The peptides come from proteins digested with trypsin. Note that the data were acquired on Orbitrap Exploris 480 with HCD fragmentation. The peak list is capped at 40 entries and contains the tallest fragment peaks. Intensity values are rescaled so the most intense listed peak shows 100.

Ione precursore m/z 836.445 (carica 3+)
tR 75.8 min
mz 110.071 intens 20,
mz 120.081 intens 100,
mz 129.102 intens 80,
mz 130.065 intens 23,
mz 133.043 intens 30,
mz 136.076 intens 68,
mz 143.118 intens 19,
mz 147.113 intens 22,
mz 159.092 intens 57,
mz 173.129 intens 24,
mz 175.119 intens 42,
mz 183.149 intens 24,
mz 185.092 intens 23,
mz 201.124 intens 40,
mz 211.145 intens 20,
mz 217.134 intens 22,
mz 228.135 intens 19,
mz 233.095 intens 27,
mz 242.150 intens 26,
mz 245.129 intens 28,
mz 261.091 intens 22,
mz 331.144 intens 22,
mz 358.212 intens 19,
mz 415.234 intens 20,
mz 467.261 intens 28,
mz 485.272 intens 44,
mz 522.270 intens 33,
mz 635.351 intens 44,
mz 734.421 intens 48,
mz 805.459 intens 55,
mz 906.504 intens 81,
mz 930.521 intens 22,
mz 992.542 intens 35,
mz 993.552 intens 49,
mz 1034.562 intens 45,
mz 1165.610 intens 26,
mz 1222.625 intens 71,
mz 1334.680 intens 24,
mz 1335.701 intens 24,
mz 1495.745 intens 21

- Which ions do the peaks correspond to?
  - Imm-F, 120.081
- y8, 906.504
- y11, 1222.625
- y7, 805.459
- y6, 734.421
- y9, 1034.562
- b4, 485.272
- y5, 635.351
- y1, 175.119
- y4, 522.270
- Imm-C(cam), 133.043
- PF internal, 245.129
- b4-H2O, 467.261
- y10, 1165.610
- IP-CO internal, 183.149
- y12, 1335.701
- GIC[Carbamidomethyl] internal, 331.144
- PF-CO internal, 217.134
- y13, 1495.745
- IP internal, 211.145
- PFLG internal, 415.234
- IPF internal, 358.212

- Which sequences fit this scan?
  ENKIPFLGIC[Carbamidomethyl]LGMQTAVIEFAR
Confidence: 99%
Other candidates: n/a